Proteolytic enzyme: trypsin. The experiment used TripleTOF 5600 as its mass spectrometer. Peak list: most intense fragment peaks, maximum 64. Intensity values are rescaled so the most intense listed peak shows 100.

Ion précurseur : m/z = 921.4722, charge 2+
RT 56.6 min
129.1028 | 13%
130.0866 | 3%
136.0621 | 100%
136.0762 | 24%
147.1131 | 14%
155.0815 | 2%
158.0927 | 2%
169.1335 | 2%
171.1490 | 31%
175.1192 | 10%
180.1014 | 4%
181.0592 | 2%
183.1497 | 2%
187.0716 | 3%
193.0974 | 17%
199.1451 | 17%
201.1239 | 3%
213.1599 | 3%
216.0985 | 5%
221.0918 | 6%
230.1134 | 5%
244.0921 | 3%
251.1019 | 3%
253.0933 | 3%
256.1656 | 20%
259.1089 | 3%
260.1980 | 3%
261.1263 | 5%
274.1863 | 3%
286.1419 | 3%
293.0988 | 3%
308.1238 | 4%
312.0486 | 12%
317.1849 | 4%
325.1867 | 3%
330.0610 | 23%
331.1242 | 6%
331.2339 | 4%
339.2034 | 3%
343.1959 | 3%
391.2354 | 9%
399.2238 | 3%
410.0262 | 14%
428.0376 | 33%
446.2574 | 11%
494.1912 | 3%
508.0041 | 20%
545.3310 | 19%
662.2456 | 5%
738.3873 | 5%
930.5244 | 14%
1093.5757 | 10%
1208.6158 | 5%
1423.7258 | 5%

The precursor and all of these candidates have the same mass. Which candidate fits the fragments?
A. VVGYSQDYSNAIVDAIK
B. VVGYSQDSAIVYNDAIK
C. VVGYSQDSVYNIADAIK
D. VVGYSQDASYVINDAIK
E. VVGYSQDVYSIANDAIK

Best fit: A
b and y ions matched: 11 for A, 9 for B, 9 for C, 9 for D and 9 for E.

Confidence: firm
Annotation: y(1)-18 129.1028, y(1)-17 130.0866, Y immonium 136.0762, y(1) 147.1131, a(2) 171.1490, b(2) 199.1451, b(3) 256.1656, y(2) 260.1980, VDA internal 286.1419, GYS internal 308.1238, SQD internal 331.1242, y(3) 331.2339, AIVD internal 399.2238, y(4) 446.2574, YSQD internal 494.1912, y(5) 545.3310, y(9) 930.5244, y(10) 1093.5757, y(11) 1208.6158, y(13) 1423.7258